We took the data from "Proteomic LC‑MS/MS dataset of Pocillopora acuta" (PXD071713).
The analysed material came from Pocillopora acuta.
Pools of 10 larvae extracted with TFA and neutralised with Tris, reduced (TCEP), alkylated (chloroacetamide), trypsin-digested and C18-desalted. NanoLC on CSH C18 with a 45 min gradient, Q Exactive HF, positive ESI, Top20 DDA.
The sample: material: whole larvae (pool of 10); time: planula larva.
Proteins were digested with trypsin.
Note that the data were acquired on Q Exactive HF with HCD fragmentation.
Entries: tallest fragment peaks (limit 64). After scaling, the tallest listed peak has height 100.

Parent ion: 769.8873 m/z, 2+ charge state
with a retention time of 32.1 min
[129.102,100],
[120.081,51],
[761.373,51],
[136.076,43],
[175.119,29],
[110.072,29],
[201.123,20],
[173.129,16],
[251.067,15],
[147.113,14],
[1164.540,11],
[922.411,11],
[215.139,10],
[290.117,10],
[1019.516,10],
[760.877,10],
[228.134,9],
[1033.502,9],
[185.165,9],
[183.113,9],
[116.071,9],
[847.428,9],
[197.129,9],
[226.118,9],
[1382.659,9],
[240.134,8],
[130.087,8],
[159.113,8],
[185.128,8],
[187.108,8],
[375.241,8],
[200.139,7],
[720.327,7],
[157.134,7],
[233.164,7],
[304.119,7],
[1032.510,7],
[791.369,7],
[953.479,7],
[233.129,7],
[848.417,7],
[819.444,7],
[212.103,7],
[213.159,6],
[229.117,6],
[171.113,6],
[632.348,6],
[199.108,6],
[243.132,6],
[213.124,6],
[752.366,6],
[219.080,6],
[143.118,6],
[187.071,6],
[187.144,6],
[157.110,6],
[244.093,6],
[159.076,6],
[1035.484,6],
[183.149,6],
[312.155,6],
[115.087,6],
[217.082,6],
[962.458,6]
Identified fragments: parent-17^2+ = 761.373; immonium Y = 136.076; y1 = 175.119; b10 = 1164.540; b8 = 922.411; y9 = 1019.516; parent-18^2+ = 760.877; y12 = 1382.659; y3 = 375.241; b6 = 720.327; b7 = 791.369; y7 = 819.444; y1-18 = 157.110; b9 = 1035.484
Interpretation: RYAEAEAMIESLR
Assignment confidence: 0.99
Molecular formula: C65H107N19O22S
Cleavages seen: 8 of 12
Source protein: Uncharacterized protein (pdam_00001018, A0A3M6T619)
Position in protein: 349-361